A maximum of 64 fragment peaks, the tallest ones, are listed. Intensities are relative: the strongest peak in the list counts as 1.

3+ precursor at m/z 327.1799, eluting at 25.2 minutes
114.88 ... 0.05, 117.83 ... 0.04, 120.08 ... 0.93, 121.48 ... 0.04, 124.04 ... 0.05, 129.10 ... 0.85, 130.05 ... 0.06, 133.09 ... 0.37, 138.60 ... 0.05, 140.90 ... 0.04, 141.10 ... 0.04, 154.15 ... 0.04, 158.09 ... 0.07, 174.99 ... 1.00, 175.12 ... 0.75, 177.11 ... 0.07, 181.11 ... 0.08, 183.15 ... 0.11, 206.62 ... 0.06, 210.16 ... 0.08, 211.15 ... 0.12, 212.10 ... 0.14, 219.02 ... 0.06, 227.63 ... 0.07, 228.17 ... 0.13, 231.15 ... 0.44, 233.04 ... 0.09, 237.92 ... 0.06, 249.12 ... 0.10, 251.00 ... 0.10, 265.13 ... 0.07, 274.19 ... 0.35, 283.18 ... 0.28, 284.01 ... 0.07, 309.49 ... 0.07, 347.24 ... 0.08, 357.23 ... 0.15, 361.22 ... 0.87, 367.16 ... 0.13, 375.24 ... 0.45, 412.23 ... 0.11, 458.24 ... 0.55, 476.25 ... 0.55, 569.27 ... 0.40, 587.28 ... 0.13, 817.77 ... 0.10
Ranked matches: {"KVFEDSVR": "firm, 99%"}
PTMs: none; Elemental formula: C43H70N12O14; Mass error: +4.5 ppm; Explained intensity: 51%; Bond coverage: 6 of 7; Precursor neutral mass: 978.518 Da; Residues the ladder does not order: K1-V2
What each peak is: 120.08 F immonium; 361.22 y_3; 175.12 y_1; 476.25 y_4; 458.24 y_4-H2O; 375.24 b_3; 274.19 y_2; 357.23 b_3-H2O; 587.28 y_5-H2O; 228.17 b_2; 211.15 b_2-NH3; 210.16 b_2-H2O; 181.11 y_3^2; 347.24 a_3; 158.09 y_1-NH3

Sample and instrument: Organism of origin: Homo sapiens. Proteins were cut into peptides with trypsin. These are HCD spectra.